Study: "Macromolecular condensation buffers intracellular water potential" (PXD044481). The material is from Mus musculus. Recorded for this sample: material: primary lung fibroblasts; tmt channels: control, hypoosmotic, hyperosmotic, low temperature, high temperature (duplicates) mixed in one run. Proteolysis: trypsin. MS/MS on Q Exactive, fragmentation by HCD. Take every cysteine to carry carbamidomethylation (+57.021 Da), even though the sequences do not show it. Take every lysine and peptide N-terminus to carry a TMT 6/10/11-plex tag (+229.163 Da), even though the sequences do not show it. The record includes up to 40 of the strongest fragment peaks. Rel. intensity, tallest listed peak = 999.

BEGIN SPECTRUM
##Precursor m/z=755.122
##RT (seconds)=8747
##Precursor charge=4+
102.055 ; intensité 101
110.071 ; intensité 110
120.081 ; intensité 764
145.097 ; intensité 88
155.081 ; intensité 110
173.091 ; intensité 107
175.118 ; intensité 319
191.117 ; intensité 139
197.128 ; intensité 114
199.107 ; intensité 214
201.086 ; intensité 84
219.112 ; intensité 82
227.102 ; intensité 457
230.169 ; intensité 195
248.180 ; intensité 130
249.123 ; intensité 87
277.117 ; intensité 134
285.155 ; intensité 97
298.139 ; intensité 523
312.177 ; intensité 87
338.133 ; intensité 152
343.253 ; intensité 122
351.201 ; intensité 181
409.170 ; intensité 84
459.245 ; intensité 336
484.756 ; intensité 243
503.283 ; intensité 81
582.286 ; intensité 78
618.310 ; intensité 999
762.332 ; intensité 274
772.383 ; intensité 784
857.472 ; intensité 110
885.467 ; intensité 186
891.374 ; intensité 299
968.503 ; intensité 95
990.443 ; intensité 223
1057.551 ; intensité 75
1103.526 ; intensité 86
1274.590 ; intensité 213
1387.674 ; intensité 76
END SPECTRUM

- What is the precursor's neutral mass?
  3016.459 Da. Working: subtract the proton mass 1.00728 from the m/z, then multiply by 4.

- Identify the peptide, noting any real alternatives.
  ICDPGLTAFEPEALGNLVEGMDFHR
Estimated confidence: firm, 99%
Could also be: n/a

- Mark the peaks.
  618.310 [b3] | 772.383 [b5] | 120.081 [immonium F] | 298.139 [internal PEA] | 227.102 [internal EP] | 459.245 [y3] | 175.118 [y1] | 891.374 [y7] | 762.332 [y6] | 990.443 [y8] | 199.107 [internal EP-28] | 1274.590 [y11] | 230.169 [tag ion] | 885.467 [b6] | 191.117 [internal AF-28] | 277.117 [internal FE] | 343.253 [b1] | 110.071 [immonium H] | 857.472 [a6] | 155.081 [internal PG] | 173.091 [internal TA] | 102.055 [immonium E] | 285.155 [internal LGN] | 968.503 [b7-18] | 145.097 [internal TA-28] | 249.123 [internal FE-28] | 312.177 [y2] | 1103.526 [y9] | 201.086 [internal EA] | 219.112 [internal AF] | 503.283 [b2] | 582.286 [internal PEALGN] | 1387.674 [y12] | 1057.551 [b8]

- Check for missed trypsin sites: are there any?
  None present.

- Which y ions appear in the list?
  y1, y2, y3, y6, y7, y8, y9, y11 and y12.

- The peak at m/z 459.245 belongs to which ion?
  Peak at m/z 459.245, assigned y3: the last 3 residues (FHR), charge 1+.

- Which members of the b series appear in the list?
  b1, b2, b3, b5, b6 and b8.